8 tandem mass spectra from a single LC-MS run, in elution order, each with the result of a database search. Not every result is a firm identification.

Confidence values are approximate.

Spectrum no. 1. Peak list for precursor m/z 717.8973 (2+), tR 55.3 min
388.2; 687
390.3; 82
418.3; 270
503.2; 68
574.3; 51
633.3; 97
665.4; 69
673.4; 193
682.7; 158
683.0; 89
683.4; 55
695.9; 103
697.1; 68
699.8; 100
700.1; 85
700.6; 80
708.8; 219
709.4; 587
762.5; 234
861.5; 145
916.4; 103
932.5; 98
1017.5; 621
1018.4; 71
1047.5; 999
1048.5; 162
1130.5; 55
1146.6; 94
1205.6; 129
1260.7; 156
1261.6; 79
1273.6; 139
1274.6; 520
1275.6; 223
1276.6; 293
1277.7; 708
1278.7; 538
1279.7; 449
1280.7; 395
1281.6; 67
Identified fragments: 388.2 y3+, 503.2 y4+, 574.3 y5+, 673.4 y6+, 916.4 y8+, 1017.5 y9+, 418.3 b1+, 633.3 b3+, 762.5 b4+, 861.5 b5+, 932.5 b6+, 1047.5 b7+, 1146.6 b8+, 1260.7 b9+, 390.3 a1+, 708.8 prec-H2O++, 1018.4 y9+ isotope, 1048.5 b7+ isotope, 1261.6 b9+ isotope
Proposed sequence: [TMTpro]-ITNEVADVNR
How sure: 99%
PTMs: a TMTpro tag on the N-terminus
Precursor mass error: +0.1 ppm
Bond coverage: 9 of 9
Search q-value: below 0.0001
From protein: GMP synthase [glutamine-hydrolyzing] (guaA, A0ABY3WJW7)
Residues: 509-518

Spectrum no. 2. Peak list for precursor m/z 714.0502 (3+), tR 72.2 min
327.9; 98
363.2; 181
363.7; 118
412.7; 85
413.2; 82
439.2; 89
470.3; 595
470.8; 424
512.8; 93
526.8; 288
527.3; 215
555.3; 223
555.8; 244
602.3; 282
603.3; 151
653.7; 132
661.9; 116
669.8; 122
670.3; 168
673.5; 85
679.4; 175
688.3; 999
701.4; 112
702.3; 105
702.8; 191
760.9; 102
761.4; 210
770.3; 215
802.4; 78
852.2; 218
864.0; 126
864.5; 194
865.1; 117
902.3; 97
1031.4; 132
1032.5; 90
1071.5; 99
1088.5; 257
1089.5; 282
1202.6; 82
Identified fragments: 439.2 y3+, 602.3 y4+, 701.4 y5+, 802.4 y6+, 1031.4 y8+, 1088.5 y9+, 327.9 b3++, 363.2 b4++, 412.7 b5++, 470.3 b6++, 526.8 b7++, 555.3 b8++, 670.3 b10++, 770.3 b12++, 902.3 b14++, 760.9 b12-H2O++, 1032.5 y8+ isotope
Proposed sequence: [TMTpro]-HVLAVDLGNDTVYTYR
How sure: 99%
PTMs: a TMTpro tag on the N-terminus
Precursor mass error: +0.1 ppm
Bond coverage: 11 of 15
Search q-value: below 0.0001
From protein: 3-carboxymuconate cyclase (KY5_7795c, A0A291QMX2)
Residues: 221-236

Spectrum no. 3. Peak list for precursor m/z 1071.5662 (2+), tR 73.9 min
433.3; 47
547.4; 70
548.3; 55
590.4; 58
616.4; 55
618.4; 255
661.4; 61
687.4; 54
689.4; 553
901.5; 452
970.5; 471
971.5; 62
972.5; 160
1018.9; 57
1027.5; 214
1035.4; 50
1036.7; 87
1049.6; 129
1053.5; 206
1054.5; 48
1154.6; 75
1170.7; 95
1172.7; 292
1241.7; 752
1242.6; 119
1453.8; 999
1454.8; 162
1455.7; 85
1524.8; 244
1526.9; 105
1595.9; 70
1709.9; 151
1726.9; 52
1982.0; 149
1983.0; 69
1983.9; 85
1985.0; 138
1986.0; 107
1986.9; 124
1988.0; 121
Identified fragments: 616.4 y5+, 687.4 y6+, 970.5 y8+, 1170.7 y10+, 1241.7 y11+, 1453.8 y13+, 1524.8 y14+, 1595.9 y15+, 1709.9 y17+, 433.3 b2+, 547.4 b4+, 618.4 b5+, 689.4 b6+, 901.5 b8+, 972.5 b9+, 1172.7 b11+, 1526.9 b14+, 1726.9 b16+, 1154.6 b11-H2O+, 590.4 a5+, 661.4 a6+, 1053.5 b10-H2O+ or y9-H2O+, 971.5 y8+ isotope, 1242.6 y11+ isotope, 1454.8 y13+ isotope
Proposed sequence: [TMTpro]-GAGGAAPDAVTPWAAEQLR
How sure: 99%
PTMs: a TMTpro tag on the N-terminus
Precursor mass error: -0.5 ppm
Bond coverage: 10 of 18
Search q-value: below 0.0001
From protein: Metallophosphoesterase (KY5_3643, A0A291QAE4)
Residues: 76-94

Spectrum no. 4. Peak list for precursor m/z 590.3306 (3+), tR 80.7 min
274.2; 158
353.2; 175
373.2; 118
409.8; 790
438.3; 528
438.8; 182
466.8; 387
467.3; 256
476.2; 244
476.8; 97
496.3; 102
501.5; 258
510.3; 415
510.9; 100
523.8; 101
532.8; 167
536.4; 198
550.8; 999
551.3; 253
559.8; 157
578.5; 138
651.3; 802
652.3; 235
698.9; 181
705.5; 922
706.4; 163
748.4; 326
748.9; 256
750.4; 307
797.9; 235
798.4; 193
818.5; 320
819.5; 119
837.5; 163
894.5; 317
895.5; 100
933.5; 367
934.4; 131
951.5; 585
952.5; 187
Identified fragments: 274.2 y2+, 373.2 y3+, 536.4 y4+, 651.3 y5+, 750.4 y6+, 837.5 y7+, 894.5 y8+, 951.5 y9+, 476.2 y9++, 532.8 y10++, 705.5 b4+, 818.5 b5+, 466.8 b7++, 510.3 b8++, 559.8 b9++, 698.9 b11++, 748.4 b12++, 797.9 b13++, 523.8 y10-H2O++, 501.5 b8-H2O++, 550.8 b9-H2O++, 652.3 y5+ isotope, 706.4 b4+ isotope, 819.5 b5+ isotope, 895.5 y8+ isotope, 952.5 y9+ isotope
Proposed sequence: [TMTpro]-ATDLLGGSVDYVVR
How sure: 99%
PTMs: a TMTpro tag on the N-terminus
Precursor mass error: +0.5 ppm
Bond coverage: 10 of 13
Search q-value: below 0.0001
From protein: Adenylosuccinate synthetase (purA, A0A291QCP7)
Residues: 19-32

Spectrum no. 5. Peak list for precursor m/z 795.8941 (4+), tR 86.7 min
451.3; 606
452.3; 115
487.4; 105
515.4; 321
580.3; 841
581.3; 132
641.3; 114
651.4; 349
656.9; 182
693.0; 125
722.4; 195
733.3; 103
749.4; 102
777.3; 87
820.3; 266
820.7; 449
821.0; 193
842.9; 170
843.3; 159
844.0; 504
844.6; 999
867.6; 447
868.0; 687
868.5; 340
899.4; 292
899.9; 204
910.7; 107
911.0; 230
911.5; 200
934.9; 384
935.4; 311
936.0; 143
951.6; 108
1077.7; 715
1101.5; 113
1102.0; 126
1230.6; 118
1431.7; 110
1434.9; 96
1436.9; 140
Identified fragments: 451.3 y1+, 580.3 y2+, 651.4 y3+, 722.4 y4+, 656.9 y9++, 842.9 b13++, 899.4 b14++, 934.9 b15++, 1102.0 b18++, 1230.6 b20++, 777.3 b12-H2O++, 452.3 y1+ isotope, 581.3 y2+ isotope
Proposed sequence: [TMTpro]-VLSDDGYGEDSEIIAGM[Oxidation]EWAAAEK[TMTpro]
How sure: 60%
Could also be: something unlisted (confidence 40%)

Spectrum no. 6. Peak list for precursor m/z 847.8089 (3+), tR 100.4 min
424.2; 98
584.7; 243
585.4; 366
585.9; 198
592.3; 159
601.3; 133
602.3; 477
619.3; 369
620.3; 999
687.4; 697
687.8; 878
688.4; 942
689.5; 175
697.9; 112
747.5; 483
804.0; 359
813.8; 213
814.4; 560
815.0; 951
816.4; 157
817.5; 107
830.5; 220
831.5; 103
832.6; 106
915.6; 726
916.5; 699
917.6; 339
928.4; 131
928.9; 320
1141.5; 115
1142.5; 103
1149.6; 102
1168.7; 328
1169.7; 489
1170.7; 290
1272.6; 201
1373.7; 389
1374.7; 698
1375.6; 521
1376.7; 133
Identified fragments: 831.5 y7+, 1373.7 y12+, 687.8 y12++, 814.4 y15++, 928.4 y17++, 915.6 b6+, 1168.7 b9+
Proposed sequence: [TMTpro]-LLGVPMPGVPDSDQPYVLIAR
How sure: 60%
Could also be: something unlisted (confidence 40%)

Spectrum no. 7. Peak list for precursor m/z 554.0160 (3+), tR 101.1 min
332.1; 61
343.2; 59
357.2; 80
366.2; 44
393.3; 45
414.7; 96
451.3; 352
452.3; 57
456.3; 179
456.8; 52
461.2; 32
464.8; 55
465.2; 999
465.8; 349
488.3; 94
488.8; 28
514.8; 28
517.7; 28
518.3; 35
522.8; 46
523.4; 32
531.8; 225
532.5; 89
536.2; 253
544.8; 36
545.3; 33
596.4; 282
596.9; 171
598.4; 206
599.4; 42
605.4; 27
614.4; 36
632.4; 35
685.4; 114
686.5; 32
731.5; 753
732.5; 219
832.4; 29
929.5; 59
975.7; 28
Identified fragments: 451.3 y1+, 598.4 y2+, 685.4 y3+, 343.2 y3++, 832.4 y4+, 929.5 y5+, 465.2 y5++, 514.8 y6++, 632.4 b3+, 731.5 b4+, 366.2 b4++, 414.7 b5++, 975.7 b6+, 488.3 b6++, 531.8 b7++, 605.4 b8++, 456.3 y5-H2O++, 614.4 b3-H2O+, 357.2 b4-H2O++, 522.8 b7-H2O++, 596.4 b8-H2O++, 452.3 y1+ isotope, 599.4 y2+ isotope, 686.5 y3+ isotope, 732.5 b4+ isotope
Proposed sequence: [TMTpro]-LITVPFSFK[TMTpro]
How sure: 99%
PTMs: a TMTpro tag on the N-terminus and a TMTpro tag on K9
Precursor mass error: +0.3 ppm
Bond coverage: 6 of 8
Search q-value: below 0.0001

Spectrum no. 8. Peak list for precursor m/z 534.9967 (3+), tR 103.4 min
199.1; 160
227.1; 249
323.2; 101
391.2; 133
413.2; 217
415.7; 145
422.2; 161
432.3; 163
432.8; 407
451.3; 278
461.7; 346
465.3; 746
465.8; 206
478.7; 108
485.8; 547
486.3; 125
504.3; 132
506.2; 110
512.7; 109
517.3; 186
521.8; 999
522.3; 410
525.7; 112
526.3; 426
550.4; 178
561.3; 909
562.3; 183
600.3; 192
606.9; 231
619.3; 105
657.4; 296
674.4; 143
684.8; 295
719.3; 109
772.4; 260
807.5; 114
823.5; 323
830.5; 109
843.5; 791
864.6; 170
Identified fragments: 391.2 y3+, 504.3 y4+, 561.3 y5+, 674.4 y6+, 830.5 b5+, 465.3 b6++, 521.8 b7++, 550.4 b8++, 606.9 b9++, 486.3 y4-H2O+, 562.3 y5+ isotope
Proposed sequence: [TMTpro]-LGLIEVLGLDTR
How sure: 90%
PTMs: a TMTpro tag on the N-terminus
Precursor mass error: +0.4 ppm
Bond coverage: 5 of 11
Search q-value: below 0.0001
From protein: PE-PGRS family protein (KY5_4202c, A0A291QBP6)
Residues: 393-404

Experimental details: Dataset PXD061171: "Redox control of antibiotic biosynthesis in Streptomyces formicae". The sample material stems from Streptomyces formicae. The sample: material: whole-cell biomass; medium: SFM agar; time: 5 days growth. The protein sample was treated with trypsin for digestion. Mass spectrometer: Orbitrap Eclipse. Fragmentation method: CID. Expect fragment mass errors of up to 0.5 m/z.